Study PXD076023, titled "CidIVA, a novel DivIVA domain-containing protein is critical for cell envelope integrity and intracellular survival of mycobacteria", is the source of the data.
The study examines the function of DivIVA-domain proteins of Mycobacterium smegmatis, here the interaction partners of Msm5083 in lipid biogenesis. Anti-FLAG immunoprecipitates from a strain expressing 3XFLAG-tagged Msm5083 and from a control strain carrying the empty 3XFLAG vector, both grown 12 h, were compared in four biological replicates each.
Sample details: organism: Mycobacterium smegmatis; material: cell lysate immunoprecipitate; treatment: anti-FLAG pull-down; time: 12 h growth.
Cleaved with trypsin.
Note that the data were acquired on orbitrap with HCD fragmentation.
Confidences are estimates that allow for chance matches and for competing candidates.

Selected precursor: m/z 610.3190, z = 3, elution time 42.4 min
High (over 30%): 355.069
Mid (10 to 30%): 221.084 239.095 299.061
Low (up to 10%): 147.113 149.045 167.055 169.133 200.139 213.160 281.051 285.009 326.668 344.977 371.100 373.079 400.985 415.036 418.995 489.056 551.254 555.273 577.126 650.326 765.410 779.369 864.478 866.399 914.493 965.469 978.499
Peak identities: 551.254 (y4); 650.326 (y5 +V); 779.369 (y6 +E); 866.399 (y7 +S); 965.469 (y8 +V); 555.273 (b5); 326.668 (b6++ +P); 765.410 (b7 +L); 864.478 (b8 +V)
Likeliest peptide: KDPDVPLVVSEVNFDR (90%)
Mods: none; Backbone bonds with an ion: 8 of 15; Neutral mass: 1827.935 Da; Residues whose order the peaks leave open: K1-V5, N13-R16